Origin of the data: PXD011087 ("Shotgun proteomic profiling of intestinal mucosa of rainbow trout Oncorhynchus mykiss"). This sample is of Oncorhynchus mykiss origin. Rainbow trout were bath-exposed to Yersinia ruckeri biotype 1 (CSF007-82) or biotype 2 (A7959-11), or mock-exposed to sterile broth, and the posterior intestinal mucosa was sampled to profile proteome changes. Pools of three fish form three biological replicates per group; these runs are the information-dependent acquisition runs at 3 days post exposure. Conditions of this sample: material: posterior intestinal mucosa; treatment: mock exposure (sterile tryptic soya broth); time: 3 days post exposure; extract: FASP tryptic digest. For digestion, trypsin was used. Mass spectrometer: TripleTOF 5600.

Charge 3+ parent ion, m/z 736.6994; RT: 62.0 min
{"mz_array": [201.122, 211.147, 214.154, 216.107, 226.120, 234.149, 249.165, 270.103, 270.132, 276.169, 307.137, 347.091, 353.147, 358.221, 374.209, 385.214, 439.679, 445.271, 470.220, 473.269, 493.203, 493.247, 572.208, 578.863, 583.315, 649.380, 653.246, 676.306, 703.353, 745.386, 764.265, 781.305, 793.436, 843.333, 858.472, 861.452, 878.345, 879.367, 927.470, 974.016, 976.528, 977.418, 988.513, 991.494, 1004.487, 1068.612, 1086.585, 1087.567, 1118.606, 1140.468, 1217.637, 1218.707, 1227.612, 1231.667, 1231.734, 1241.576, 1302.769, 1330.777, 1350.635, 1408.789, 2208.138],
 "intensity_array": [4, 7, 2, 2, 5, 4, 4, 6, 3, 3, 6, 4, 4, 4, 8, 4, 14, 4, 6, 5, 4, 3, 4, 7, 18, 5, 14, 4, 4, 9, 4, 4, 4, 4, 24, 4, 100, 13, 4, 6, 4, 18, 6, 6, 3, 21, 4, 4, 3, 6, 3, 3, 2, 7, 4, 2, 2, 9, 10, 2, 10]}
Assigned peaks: 493.203 [y4] | 653.246 [y5 +C[Carbamidomethyl]] | 781.305 [y6 +Q] | 878.345 [y7 +P] | 439.679 [y7^2] | 977.418 [y8 +V] | 1140.468 [y9 +Y] | 1350.635 [y11 +PL] | 276.169 [b2 +FK] | 745.386 [b7] | 858.472 [b8 +I] | 1068.612 [b10 +PL] | 1231.667 [b11 +Y] | 764.265 [y6-NH3] | 201.122 [int TV] | 226.120 [int PQ] | 374.209 [int PLY]
Rank 1: FKPGDTVIPLYVPQC[Carbamidomethyl]GEC[Carbamidomethyl]K 99%
Modified residues: carbamidomethylation on C15 and carbamidomethylation on C18; Monoisotopic mass: 2207.0755 Da; Explained intensity: 55%; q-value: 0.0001; Precursor neutral mass: 2207.076 Da; Order taken from the database: F1-K2, P3-V7, P9-L10, G16-K19